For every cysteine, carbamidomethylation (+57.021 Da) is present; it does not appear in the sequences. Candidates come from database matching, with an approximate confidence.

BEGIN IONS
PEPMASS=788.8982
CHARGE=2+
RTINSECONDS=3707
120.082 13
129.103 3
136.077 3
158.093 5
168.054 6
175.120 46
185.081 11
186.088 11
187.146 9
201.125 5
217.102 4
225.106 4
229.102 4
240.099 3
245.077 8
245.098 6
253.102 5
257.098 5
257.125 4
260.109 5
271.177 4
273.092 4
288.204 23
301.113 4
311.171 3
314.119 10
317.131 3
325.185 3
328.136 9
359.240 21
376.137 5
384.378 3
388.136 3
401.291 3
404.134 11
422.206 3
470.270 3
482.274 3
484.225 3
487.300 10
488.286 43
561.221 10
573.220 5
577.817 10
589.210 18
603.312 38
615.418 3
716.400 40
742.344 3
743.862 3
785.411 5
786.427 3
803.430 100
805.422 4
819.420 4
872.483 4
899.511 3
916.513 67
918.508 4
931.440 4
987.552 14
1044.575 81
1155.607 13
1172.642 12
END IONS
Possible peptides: {"CLMQGALSLDEALR": "99%"}
Mods: only the fixed ones
Calculated monoisotopic mass: 1575.7749 Da
From protein: Archaemetzincin-1 (AMZ1, Q400G9)
Location: 277-290
Interpreted peaks: 803.430 is y7; 1044.575 is y10; 916.513 is y8; 175.120 is y1; 488.286 is y4; 716.400 is y6; 603.312 is y5; 288.204 is y2; 359.240 is y3; 987.552 is y9; 1155.607 is y11-NH3; 1172.642 is y11; 186.088 is internal QG; 577.817 is y11-H2O(2+); 245.077 is internal DE; 573.220 is b5-NH3; 158.093 is y1-NH3; 201.125 is internal LS; 785.411 is y7-H2O; 260.109 is internal MQ; 257.125 is internal QGA; 271.177 is y2-NH3; 317.131 is internal MQG; 470.270 is y4-H2O

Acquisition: Species sampled: Homo sapiens. Digested with trypsin. How were the ions fragmented? By HCD.